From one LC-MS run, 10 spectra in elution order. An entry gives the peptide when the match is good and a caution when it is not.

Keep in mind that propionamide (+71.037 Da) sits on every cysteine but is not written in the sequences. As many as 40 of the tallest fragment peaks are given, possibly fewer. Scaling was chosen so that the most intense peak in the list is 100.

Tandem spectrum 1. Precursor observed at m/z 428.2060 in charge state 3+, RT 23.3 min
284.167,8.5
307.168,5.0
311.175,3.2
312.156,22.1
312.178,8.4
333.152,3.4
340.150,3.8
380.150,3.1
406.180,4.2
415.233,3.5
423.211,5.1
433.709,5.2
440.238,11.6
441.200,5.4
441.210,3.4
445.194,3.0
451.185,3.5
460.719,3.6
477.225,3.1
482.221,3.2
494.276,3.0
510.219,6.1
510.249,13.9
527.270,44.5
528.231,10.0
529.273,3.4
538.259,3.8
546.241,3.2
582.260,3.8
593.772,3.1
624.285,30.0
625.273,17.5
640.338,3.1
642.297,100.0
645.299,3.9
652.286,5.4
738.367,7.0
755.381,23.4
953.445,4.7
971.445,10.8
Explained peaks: 312.156 -> b3-H2O, 312.178 -> y2, 423.211 -> y3-NH3, 440.238 -> y3, 441.200 -> internal ELDT[Dehydrated], 445.194 -> b4, 477.225 -> y8++, 510.219 -> b5-H2O, 510.249 -> y4-NH3, 527.270 -> y4, 528.231 -> b5, 546.241 -> b10-NH3++, 624.285 -> y5-H2O, 625.273 -> y5-NH3, 642.297 -> y5, 755.381 -> y6, 953.445 -> y8
Possible sequences:
- SELDT[Dehydrated]IDSQHR [leaning]
- SELD[Dehydrated]TIDSQHR [doubtful]
Too few site-determining ions to place the modification firmly.
Organism: Homo sapiens

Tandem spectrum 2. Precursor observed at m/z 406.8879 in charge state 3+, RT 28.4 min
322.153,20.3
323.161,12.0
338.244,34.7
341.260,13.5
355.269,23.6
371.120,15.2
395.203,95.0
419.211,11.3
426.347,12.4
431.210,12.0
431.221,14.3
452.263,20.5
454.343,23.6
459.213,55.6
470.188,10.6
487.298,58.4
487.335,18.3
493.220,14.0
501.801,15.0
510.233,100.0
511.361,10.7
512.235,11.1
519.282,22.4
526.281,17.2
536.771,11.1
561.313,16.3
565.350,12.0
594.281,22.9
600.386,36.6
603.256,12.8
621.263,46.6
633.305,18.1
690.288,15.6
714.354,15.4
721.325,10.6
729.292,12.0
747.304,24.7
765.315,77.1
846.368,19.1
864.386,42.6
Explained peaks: 338.244 -> b3-NH3, 355.269 -> b3, 371.120 -> internal GSE[Dehydrated]D, 395.203 -> y3, 426.347 -> a4, 454.343 -> b4, 510.233 -> y4, 511.361 -> b5, 536.771 -> y10-H2O++, 603.256 -> y5-H2O, 621.263 -> y5, 690.288 -> y6-H2O, 747.304 -> y7-H2O, 765.315 -> y7, 846.368 -> y8-H2O, 864.386 -> y8
Possible sequences:
- KLLVGSE[Dehydrated]DYGR [fairly confident]
Modifications: dehydration on E7; Precursor mass error: +1.2 ppm; Organism: Homo sapiens; Stretches of unproven order: K1-L3, Y9-R11

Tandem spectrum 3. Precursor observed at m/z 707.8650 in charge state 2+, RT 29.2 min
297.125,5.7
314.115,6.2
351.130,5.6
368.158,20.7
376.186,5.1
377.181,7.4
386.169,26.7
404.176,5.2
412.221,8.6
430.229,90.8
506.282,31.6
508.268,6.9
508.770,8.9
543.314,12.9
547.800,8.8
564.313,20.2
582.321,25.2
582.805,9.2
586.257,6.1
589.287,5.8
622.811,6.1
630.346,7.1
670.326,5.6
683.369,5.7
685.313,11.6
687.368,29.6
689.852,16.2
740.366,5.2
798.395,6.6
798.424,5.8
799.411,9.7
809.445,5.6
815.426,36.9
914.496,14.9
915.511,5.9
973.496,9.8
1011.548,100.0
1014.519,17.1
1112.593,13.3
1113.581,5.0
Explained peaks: 376.186 -> a5, 386.169 -> b5-H2O, 404.176 -> b5, 412.221 -> y4-H2O, 430.229 -> y4, 506.282 -> y10++, 543.314 -> y5, 547.800 -> y11-H2O++, 582.321 -> internal PVQGSI, 630.346 -> y6, 687.368 -> y7, 798.395 -> y8-NH3, 815.426 -> y8, 914.496 -> y9, 1011.548 -> y10, 1112.593 -> y11
Possible sequences:
- GSASTPVQGSIPEGK [confident]
Modifications: none; Precursor mass error: +3.9 ppm; Organism: Homo sapiens; Stretches of unproven order: G1-S4, P12-K15

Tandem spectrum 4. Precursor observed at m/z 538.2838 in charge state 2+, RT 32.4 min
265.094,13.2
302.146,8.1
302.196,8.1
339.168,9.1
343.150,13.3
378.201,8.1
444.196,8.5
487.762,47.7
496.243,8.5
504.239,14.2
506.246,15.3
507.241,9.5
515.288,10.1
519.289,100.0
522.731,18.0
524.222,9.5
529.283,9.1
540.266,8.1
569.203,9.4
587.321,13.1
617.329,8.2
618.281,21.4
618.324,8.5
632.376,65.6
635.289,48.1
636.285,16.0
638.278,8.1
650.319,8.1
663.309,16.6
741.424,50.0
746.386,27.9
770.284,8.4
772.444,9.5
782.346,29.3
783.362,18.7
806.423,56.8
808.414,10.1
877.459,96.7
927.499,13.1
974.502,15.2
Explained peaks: 302.146 -> y3-NH3, 444.196 -> b4, 487.762 -> y9++, 519.289 -> y5, 529.283 -> parent-H2O++, 632.376 -> y6, 806.423 -> y7, 877.459 -> y8, 974.502 -> y9
Possible sequences:
- TPACISLGSR [confident]
Modifications: only the fixed ones; Precursor mass error: +3.6 ppm; Organism: Homo sapiens; Stretches of unproven order: S6-R10

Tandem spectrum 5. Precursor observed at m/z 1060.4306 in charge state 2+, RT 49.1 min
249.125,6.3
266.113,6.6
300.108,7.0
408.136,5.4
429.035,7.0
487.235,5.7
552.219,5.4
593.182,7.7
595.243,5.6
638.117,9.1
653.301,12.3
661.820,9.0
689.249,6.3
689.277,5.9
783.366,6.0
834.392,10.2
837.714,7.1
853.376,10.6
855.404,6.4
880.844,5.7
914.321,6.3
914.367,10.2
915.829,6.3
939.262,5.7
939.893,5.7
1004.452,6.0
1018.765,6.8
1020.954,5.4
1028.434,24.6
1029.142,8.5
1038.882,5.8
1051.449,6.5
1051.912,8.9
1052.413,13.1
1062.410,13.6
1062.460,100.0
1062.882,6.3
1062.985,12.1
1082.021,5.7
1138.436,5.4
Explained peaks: 653.301 -> y4, 853.376 -> y6, 914.367 -> y15++, 1028.434 -> parent-CH4SO++, 1051.912 -> parent-NH3++, 1052.413 -> parent-NH3++ 13C, 1138.436 -> b10
Possible sequences:
- YEAMASSNM[Oxidation]HEAEEWYR [doubtful]
- YEAM[Oxidation]ASSNMHEAEEWYR [doubtful]
Too few site-determining ions to place the modification firmly.

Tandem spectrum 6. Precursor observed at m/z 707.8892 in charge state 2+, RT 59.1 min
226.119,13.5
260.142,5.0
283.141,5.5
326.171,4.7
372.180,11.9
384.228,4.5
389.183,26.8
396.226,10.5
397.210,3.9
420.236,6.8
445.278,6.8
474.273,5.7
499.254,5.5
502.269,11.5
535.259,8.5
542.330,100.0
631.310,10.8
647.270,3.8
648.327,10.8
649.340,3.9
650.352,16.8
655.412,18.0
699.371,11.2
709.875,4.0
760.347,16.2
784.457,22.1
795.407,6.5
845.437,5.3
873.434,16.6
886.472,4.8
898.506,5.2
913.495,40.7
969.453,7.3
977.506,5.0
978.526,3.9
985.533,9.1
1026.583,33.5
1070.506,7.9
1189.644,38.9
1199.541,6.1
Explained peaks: 226.119 -> b2, 283.141 -> internal PGQ, 389.183 -> b3, 396.226 -> internal LPGQ, 397.210 -> internal ELPG, 445.278 -> y4, 474.273 -> a4, 502.269 -> b4, 542.330 -> y5, 631.310 -> b5, 650.352 -> y11-H2O++, 655.412 -> y6, 699.371 -> parent-NH3++, 760.347 -> b6, 784.457 -> y7, 845.437 -> a7, 873.434 -> b7, 913.495 -> y8, 1026.583 -> y9, 1189.644 -> y10
Possible sequences:
- PQYLEELPGQLK [confident]
Modifications: none; Precursor mass error: +9.5 ppm; Organism: Homo sapiens; Stretches of unproven order: P1-Q2, G9-K12

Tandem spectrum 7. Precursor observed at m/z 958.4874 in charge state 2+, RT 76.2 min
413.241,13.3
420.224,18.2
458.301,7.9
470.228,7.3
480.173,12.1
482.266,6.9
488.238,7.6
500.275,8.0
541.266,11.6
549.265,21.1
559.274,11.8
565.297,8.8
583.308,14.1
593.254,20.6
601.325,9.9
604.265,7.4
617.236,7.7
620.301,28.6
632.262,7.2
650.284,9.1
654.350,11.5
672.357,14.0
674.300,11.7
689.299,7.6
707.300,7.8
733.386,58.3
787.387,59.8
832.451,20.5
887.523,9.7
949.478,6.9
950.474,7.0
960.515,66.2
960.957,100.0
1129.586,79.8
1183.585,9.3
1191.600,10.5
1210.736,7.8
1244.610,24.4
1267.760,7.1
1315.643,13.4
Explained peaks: 413.241 -> b4, 420.224 -> y4, 482.266 -> b5-H2O, 500.275 -> b5, 549.265 -> y5, 565.297 -> y11++, 583.308 -> b6-H2O, 601.325 -> b6, 620.301 -> y6, 654.350 -> b7-H2O, 672.357 -> b7, 733.386 -> y7, 787.387 -> b8, 832.451 -> y8, 949.478 -> parent-H2O++, 1129.586 -> y11, 1183.585 -> b12, 1244.610 -> y12, 1315.643 -> y13
Possible sequences:
- LAIDSTADPEAVLAEASSR [confident]
Modifications: none; Precursor mass error: +3.5 ppm; Organism: Homo sapiens; Stretches of unproven order: L1-D4, P9-A11, A16-R19

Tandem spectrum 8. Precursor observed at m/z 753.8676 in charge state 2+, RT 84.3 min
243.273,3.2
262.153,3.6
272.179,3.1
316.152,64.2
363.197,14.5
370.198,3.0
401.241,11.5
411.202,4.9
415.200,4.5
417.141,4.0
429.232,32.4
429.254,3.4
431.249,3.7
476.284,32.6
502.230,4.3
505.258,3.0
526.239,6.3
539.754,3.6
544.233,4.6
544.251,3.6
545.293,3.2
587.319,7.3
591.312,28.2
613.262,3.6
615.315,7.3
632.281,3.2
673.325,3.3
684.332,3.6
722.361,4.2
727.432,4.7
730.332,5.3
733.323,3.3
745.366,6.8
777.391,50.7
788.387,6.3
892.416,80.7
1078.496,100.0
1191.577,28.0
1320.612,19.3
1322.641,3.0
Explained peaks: 262.153 -> y2, 316.152 -> b3, 363.197 -> y3, 401.241 -> a4, 415.200 -> internal IWD, 417.141 -> internal DWD, 429.232 -> b4, 476.284 -> y4, 539.754 -> y8++, 587.319 -> a5, 591.312 -> y5, 615.315 -> b5, 730.332 -> b6, 745.366 -> parent-NH3++, 777.391 -> y6, 892.416 -> y7, 1078.496 -> y8, 1191.577 -> y9, 1320.612 -> y10
Possible sequences:
- SVEIWDWDLTSR [confident]
Modifications: none; Precursor mass error: +3.7 ppm; Organism: Homo sapiens; Stretches of unproven order: S1-V2, S11-R12

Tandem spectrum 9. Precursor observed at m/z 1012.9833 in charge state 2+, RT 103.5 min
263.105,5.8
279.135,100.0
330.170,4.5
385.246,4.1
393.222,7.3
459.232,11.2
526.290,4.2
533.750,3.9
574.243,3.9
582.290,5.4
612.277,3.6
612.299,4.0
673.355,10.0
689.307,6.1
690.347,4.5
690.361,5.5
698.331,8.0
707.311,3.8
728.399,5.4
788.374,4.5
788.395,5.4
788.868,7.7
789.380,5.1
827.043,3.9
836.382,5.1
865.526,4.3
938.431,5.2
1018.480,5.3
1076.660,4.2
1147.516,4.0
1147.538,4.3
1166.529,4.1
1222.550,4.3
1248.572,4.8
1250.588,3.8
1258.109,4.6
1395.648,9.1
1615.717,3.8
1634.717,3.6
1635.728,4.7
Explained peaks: 263.105 -> internal FD, 279.135 -> y2, 330.170 -> b3, 526.290 -> b5, 612.299 -> y5, 673.355 -> b6, 788.374 -> b7, 1018.480 -> b9, 1147.538 -> b10-H2O, 1248.572 -> b11-H2O, 1395.648 -> b12-H2O, 1615.717 -> b14-H2O
Possible sequences:
- TLDPVFDETFTFYGIPY [fairly confident]
Modifications: none; Precursor mass error: +3.2 ppm; Organism: Homo sapiens; Stretches of unproven order: T1-D3, P4-V5, E8-T9, F10-F12, Y13-I15, P16-Y17

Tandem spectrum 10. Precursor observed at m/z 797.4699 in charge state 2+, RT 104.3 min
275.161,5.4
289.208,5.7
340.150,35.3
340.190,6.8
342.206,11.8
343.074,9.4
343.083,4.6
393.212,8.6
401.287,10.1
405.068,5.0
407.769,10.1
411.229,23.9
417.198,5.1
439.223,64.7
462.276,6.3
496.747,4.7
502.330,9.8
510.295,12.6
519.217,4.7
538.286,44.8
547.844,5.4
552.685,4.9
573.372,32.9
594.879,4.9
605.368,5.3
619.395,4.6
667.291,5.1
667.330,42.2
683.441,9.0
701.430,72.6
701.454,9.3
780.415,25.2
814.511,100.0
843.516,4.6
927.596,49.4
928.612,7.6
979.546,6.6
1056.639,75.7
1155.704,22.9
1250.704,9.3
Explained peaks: 340.150 -> b3, 401.287 -> y3, 439.223 -> b4, 502.330 -> y4, 510.295 -> a5, 538.286 -> b5, 573.372 -> y5, 667.330 -> b6, 701.430 -> y6, 780.415 -> b7, 814.511 -> y7, 927.596 -> y8, 1056.639 -> y9, 1155.704 -> y10
Possible sequences:
- [Glu->pyro-Glu]-EVEVVEIIQATIIR [leaning]

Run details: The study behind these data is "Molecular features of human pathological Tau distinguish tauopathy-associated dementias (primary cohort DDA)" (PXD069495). Biological source: Homo sapiens. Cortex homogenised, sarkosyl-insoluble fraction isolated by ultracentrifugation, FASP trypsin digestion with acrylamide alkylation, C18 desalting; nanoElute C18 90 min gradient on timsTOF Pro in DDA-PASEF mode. The sample was digested using trypsin. Acquisition instrument: timsTOF Pro.